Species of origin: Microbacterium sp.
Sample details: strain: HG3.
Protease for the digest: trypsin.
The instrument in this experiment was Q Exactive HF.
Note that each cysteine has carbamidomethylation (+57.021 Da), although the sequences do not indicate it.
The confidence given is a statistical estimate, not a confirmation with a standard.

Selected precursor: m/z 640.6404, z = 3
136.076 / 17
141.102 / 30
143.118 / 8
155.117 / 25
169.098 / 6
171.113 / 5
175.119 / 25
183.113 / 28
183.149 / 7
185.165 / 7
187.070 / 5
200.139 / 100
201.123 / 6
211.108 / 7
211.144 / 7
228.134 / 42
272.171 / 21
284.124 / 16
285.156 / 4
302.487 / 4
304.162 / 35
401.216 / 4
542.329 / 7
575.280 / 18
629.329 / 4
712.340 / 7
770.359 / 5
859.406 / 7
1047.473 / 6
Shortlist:
1) LPADLDFTGMFHGVDER: probable, 90%
PTMs: none
Formula: C85H126N22O27S
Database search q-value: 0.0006
Order taken from the database: L1-P2, A3-T8, G9-M10, G13-D15
Peak annotations: 175.119 -> y1; 183.149 -> a2; 211.144 -> b2; 284.124 -> internal PAD; 304.162 -> y2; 575.280 -> y5; 712.340 -> y6; 859.406 -> y7; 1047.473 -> y9